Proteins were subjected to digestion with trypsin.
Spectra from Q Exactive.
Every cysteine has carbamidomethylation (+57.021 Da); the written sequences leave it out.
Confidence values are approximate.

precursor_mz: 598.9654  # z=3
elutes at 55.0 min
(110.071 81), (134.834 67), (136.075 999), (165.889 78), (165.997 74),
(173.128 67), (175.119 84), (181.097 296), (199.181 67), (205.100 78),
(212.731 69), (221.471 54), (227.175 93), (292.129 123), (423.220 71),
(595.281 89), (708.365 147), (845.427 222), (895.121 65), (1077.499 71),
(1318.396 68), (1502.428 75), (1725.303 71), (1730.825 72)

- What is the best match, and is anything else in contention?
  YQLLAETMHLAYADR
Confidence: 0.99
Next best: none

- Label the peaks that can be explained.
  imm(H) 110.071, imm(Y) 136.075, y1 175.119, y3++ 181.097, int. LL-CO 199.181, int. LL 227.175, b2 292.129, y7++ 423.220, y5 595.281, y6 708.365, y7 845.427, y9 1077.499

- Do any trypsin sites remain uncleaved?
  No.

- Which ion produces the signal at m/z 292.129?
  The signal at m/z 292.129 is annotated b2: the first 2 residues (YQ), charge 1+.